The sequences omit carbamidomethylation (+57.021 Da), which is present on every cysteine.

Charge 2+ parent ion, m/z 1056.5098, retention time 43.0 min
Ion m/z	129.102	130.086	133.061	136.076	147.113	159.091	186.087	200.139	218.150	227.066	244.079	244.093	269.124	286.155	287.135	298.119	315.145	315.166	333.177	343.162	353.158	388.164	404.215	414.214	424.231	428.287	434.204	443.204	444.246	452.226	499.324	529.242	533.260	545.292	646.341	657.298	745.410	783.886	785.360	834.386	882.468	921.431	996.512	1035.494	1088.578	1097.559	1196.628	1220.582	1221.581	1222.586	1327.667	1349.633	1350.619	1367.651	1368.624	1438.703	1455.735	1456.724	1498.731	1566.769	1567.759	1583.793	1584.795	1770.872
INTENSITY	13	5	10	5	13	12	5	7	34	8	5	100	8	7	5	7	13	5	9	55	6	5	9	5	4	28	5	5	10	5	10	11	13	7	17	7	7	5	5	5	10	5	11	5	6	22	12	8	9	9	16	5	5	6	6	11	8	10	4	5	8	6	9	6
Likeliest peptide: DQVWQQMVTNHVLEADAK
Conf.: 99%
Mods: none | Formula: C91H142N26O30S | Theoretical neutral mass: 2111.0106 Da
Interpreted peaks: 147.113 -> y1 | 218.150 -> y2 | 333.177 -> y3 | 404.215 -> y4 | 533.260 -> y5 | 646.341 -> y6 | 745.410 -> y7 | 882.468 -> y8 | 996.512 -> y9 | 1097.559 -> y10 | 1196.628 -> y11 | 1327.667 -> y12 | 1455.735 -> y13 | 1583.793 -> y14 | 244.093 -> b2 | 343.162 -> b3 | 529.242 -> b4 | 657.298 -> b5 | 785.360 -> b6 | 129.102 -> y1-H2O | 130.086 -> y1-NH3 | 200.139 -> y2-H2O | 1438.703 -> y13-NH3 | 1566.769 -> y14-NH3 | 783.886 -> y14-NH3++ | 227.066 -> b2-NH3 | 315.166 -> a3 | 286.155 -> int(VW) | 315.145 -> int(WQ) | 353.158 -> int(TNH) | 388.164 -> int(QQM) | 414.214 -> int(QVW) | 443.204 -> int(WQQ) | 452.226 -> int(VTNH) | 159.091 -> immonium W | 1567.759 -> y14-NH3 isotope | 1584.795 -> y14 isotope

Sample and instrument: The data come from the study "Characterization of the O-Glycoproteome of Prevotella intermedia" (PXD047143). Species of origin: Prevotella intermedia ATCC 25611 = DSM 20706. Sample conditions: strain: ATCC 25611. enzyme=trypsin. Recorded on Orbitrap Fusion Lumos.